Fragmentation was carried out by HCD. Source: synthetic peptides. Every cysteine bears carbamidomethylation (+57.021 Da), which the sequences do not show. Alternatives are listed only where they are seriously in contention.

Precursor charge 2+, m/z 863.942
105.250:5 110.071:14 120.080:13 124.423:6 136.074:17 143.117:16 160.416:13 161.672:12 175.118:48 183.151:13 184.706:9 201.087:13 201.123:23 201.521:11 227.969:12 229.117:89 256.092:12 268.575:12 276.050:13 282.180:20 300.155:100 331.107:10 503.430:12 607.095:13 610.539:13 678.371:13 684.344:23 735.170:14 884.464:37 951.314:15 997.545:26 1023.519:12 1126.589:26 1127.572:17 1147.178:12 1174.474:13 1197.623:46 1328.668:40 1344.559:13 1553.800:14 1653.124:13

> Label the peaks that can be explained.
y1	175.118
y6	684.344
y8	884.464
y9	997.545
y10	1126.589
y11	1197.623
y12	1328.668
b2	229.117
b3	300.155
a2	201.123
internal EA	201.087
immonium H	110.071

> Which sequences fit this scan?
VEAVMAELSLSHVADR (prob. 99%)

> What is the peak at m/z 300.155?
m/z 300.155: b3, the first 3 residues (VEA), charge 1+.

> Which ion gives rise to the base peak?
m/z: 300.155 | Ion: b3 | Description: the first 3 residues (VEA), charge 1+